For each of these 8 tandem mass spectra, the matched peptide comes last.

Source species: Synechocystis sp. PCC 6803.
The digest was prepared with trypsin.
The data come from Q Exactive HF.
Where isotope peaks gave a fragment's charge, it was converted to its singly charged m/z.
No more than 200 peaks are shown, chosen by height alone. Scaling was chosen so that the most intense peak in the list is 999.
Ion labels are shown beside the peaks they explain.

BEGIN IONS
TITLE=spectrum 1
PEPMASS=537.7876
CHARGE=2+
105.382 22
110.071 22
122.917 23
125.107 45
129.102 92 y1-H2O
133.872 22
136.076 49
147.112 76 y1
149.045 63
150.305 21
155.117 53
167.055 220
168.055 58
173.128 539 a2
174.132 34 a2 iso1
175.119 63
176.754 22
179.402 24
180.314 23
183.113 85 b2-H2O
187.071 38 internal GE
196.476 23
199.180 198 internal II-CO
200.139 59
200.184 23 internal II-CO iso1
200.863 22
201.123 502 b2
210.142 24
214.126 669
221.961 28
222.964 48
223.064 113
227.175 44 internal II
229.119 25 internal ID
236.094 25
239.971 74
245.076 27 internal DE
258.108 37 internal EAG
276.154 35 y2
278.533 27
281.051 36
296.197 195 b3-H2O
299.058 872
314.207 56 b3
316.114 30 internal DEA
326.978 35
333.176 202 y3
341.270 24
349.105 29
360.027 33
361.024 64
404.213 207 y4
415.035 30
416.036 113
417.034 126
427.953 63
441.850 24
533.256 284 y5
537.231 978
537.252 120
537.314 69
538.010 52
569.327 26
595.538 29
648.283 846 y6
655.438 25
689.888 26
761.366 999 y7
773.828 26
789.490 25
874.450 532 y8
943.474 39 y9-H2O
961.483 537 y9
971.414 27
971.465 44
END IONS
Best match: LSIIDEAGEK
Confidence: 99%
PTMs: none | Calculated mass: 1073.5605 Da | Cleavages seen: 9 of 9 | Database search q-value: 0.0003

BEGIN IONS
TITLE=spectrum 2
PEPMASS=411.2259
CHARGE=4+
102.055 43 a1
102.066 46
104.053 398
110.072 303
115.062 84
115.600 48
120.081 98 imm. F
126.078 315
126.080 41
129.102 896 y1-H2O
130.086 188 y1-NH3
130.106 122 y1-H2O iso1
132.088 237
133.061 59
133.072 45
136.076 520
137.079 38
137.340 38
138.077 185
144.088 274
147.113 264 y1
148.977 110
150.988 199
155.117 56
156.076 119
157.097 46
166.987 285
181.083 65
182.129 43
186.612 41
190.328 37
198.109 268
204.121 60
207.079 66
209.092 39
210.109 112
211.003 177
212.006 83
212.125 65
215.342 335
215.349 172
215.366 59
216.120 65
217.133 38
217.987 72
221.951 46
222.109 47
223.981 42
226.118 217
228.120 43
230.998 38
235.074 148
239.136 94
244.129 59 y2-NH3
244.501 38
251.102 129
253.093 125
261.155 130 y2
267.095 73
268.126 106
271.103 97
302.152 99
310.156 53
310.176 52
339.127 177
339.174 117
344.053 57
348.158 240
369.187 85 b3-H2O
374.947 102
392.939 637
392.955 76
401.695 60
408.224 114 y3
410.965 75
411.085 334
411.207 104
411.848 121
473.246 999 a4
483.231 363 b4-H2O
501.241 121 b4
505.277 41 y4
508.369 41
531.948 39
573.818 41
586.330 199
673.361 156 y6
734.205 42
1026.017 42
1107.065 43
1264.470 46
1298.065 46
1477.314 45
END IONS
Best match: ETRNPSKRPAPFNK
Confidence: 90%
PTMs: none | Calculated mass: 1640.8747 Da | Cleavages seen: 6 of 13 | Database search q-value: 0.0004

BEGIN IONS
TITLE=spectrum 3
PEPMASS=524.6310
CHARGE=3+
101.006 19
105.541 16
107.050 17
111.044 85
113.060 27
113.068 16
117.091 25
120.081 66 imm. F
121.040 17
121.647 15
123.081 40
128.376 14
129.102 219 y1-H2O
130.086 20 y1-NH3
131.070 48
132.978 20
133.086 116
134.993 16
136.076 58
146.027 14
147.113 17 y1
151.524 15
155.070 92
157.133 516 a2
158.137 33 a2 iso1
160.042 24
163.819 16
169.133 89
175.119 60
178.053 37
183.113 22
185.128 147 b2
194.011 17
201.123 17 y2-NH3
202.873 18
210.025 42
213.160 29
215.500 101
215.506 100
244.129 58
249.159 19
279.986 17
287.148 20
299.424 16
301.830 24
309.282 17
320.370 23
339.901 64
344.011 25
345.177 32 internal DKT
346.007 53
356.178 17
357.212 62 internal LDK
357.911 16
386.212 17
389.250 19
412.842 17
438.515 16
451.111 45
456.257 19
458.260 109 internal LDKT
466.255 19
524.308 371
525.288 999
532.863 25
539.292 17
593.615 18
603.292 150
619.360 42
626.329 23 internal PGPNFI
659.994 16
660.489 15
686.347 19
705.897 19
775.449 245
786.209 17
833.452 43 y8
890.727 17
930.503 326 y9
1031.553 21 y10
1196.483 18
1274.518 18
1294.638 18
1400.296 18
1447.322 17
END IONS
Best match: AILDKTPGPNFISAK
Confidence: 90%
PTMs: none | Calculated mass: 1570.8719 Da | Cleavages seen: 5 of 14 | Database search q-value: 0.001

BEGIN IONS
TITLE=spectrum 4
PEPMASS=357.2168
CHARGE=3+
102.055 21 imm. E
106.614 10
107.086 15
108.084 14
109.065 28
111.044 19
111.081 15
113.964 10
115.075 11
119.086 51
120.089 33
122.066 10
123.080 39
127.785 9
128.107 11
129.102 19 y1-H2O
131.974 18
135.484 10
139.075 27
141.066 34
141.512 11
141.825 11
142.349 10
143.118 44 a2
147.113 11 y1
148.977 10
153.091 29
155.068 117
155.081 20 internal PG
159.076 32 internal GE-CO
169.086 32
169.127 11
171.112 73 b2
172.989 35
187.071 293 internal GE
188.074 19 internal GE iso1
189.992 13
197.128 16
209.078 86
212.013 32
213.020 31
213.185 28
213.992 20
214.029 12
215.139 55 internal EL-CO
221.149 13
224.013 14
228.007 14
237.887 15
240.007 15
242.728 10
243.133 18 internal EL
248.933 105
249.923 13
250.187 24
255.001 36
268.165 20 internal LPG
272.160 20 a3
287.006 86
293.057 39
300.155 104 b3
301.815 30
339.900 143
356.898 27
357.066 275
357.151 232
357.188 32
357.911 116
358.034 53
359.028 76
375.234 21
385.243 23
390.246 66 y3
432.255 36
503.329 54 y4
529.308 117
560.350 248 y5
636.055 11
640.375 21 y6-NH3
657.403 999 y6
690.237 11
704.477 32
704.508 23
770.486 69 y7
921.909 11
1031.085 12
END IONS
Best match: LGELPGLSRK
Confidence: 99%
PTMs: none | Calculated mass: 1068.6291 Da | Cleavages seen: 7 of 9 | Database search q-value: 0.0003

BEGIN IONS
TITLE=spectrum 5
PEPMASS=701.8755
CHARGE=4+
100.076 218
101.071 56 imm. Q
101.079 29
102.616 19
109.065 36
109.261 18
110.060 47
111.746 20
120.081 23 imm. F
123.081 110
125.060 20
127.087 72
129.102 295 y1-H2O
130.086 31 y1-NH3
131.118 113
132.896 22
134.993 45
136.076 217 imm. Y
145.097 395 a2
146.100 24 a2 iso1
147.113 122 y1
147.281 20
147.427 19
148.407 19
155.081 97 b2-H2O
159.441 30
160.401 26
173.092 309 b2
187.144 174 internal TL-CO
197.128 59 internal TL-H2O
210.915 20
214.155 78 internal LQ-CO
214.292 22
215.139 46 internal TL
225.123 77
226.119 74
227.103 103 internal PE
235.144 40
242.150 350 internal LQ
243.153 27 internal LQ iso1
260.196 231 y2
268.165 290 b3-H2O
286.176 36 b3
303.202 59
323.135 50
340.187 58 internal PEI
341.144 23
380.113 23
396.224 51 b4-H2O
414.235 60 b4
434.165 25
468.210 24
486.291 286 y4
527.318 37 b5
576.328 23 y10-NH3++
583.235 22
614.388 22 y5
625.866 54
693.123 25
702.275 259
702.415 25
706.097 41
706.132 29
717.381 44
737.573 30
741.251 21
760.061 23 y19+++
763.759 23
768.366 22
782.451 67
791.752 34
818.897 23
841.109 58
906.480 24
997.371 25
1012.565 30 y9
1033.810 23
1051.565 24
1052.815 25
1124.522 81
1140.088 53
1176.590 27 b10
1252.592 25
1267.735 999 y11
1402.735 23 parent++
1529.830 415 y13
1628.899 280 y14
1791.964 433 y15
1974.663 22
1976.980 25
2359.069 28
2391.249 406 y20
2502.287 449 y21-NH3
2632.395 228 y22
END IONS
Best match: ATLQLEDNKYVFDVRPEATKPEIK
Confidence: 99%
PTMs: none | Calculated mass: 2803.4756 Da | Cleavages seen: 13 of 23 | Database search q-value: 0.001

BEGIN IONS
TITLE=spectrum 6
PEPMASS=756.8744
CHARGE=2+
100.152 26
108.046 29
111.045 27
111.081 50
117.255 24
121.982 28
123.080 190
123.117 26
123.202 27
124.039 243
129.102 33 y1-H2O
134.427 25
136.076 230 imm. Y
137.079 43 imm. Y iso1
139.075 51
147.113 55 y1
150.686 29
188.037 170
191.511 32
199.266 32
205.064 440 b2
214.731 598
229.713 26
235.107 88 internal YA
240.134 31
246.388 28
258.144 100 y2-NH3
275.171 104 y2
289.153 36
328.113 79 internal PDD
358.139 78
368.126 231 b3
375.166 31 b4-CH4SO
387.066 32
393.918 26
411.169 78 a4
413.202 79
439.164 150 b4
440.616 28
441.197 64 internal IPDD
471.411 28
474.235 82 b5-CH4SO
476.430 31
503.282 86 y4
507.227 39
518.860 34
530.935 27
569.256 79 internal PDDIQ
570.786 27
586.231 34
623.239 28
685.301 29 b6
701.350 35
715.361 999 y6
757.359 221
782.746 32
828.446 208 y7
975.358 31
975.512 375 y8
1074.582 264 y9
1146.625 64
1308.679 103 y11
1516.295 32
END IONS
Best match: GM[Oxidation]YAVFIPDDIQK
Confidence: 99%
PTMs: oxidation on M2 | Calculated mass: 1511.7330 Da | Cleavages seen: 9 of 12 | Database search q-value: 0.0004

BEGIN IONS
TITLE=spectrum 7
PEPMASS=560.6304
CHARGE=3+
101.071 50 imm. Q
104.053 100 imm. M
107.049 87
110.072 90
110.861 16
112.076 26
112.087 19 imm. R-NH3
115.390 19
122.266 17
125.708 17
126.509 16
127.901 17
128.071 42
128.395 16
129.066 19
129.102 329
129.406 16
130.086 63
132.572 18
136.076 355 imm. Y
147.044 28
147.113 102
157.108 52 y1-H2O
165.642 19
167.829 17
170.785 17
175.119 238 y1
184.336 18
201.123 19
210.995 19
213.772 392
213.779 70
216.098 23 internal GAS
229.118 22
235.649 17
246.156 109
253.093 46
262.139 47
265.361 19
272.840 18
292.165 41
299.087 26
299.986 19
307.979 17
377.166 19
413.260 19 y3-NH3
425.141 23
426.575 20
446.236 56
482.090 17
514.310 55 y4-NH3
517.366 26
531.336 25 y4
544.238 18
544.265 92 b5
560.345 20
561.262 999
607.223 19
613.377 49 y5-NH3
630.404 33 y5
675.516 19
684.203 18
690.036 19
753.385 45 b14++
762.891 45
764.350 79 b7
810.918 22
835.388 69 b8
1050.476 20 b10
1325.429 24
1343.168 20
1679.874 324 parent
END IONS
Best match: RMAGQYGASQVTVRR
Confidence: 90%
PTMs: none | Calculated mass: 1678.8686 Da | Cleavages seen: 6 of 14 | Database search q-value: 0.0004

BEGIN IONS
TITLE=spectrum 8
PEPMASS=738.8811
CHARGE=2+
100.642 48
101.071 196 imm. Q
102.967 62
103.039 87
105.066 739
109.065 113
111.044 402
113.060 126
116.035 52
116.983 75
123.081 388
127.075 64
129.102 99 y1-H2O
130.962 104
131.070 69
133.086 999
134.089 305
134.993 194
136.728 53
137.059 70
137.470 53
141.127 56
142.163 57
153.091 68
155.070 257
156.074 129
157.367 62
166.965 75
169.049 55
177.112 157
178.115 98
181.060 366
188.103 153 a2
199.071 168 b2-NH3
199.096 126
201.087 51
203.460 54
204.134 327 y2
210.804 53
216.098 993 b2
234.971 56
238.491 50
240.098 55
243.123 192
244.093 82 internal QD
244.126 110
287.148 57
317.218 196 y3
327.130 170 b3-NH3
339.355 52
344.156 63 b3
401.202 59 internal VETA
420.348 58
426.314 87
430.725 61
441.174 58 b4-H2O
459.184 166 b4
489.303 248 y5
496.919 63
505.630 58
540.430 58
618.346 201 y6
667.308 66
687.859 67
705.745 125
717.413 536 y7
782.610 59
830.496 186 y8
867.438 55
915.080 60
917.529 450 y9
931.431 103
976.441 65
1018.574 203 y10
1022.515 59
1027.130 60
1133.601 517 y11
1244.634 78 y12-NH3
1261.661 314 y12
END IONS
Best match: SQQDTSIVETALGK
Confidence: 99%
PTMs: none | Calculated mass: 1475.7468 Da | Cleavages seen: 10 of 13 | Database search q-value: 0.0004